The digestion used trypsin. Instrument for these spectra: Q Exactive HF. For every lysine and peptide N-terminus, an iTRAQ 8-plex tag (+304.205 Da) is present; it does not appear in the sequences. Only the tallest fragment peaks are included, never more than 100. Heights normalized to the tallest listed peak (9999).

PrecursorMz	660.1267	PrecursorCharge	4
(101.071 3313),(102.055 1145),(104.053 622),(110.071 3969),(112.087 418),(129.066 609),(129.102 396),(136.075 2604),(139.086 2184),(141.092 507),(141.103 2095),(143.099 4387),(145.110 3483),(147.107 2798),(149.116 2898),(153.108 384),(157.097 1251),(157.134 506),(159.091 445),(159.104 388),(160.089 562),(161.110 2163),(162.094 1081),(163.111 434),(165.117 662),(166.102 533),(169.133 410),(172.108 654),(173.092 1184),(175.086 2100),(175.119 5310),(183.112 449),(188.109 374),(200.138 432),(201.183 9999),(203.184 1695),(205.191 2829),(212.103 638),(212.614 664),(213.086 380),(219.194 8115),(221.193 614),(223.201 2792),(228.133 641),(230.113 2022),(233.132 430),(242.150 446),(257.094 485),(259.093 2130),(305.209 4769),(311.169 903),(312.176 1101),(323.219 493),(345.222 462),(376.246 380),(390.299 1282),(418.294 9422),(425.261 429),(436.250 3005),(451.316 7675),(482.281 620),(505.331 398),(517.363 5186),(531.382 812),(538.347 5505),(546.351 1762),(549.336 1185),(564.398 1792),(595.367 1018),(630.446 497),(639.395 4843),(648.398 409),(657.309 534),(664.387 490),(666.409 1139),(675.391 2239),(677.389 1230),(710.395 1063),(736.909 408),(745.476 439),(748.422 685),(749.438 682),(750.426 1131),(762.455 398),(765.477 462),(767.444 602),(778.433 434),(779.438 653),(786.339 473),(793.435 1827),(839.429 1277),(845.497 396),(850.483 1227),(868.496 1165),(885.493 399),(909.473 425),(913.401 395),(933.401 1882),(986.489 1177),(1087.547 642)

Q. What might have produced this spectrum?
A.
  MLQALEREPVNLATQTSK, 99%

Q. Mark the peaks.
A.
  451.316 y1+
  538.347 y2+
  639.395 y3+
  767.444 y4+
  868.496 y5+
  436.250 b1+
  549.336 b2+
  677.389 b3+
  748.422 b4+
  793.435 b11++
  885.493 b13++
  749.438 y4-H2O+
  750.426 y4-NH3+
  850.483 y5-H2O+
  101.071 imm. Q
  102.055 imm. E
  104.053 imm. M
  112.087 imm. R-NH3
  305.209 intact tag
Probably mixed in: LVM[+15.9949]NLTFEDIHAVR, 3+, precursor 660.03. Ions: y1+ 175.119, y3+ 345.222, y4+ 482.281, b2+ 517.363, y5+ 595.367, y6+ 710.395, y7+ 839.429, y9+ 1087.547